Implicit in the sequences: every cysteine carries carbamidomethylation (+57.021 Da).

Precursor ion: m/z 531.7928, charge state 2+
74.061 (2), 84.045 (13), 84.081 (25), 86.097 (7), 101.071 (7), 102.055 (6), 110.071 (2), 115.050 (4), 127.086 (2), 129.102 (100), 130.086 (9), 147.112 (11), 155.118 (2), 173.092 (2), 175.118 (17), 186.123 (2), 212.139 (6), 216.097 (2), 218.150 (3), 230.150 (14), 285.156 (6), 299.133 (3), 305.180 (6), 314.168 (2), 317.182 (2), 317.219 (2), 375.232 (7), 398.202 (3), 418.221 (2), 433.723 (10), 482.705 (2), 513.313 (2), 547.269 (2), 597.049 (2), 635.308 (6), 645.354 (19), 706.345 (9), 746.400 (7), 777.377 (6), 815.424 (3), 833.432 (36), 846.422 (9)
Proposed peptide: TKSTPSNVTK
Est. probability: 0.99
Modifications: none
Elemental formula: C44H79N13O17
Monoisotopic mass: 1061.5717 Da
Matched intensity: 63%
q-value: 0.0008
Precursor neutral mass: 1061.571 Da
Order not shown by the fragments: T1-K2, P5-V8
Peak assignments: [(74.061, "a1"), (84.081, "immonium K-17"), (129.102, "y1-18"), (130.086, "y1-17"), (147.112, "y1"), (212.139, "b2-18"), (230.150, "b2"), (299.133, "int(PSN)"), (317.182, "b3"), (398.202, "int(PSNV)"), (645.354, "y6"), (746.400, "y7"), (815.424, "b8"), (833.432, "y8")]

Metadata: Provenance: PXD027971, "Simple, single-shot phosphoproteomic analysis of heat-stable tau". Organisms in this study: Macaca mulatta and Rattus norvegicus. Experimental condition: material: dorsolateral prefrontal cortex; time: 25.3 years of age; age group: aged; extract: heat-stable fraction, total lysate (unenriched). Enzyme used for proteolysis: trypsin. Note that the instrument was Q Exactive.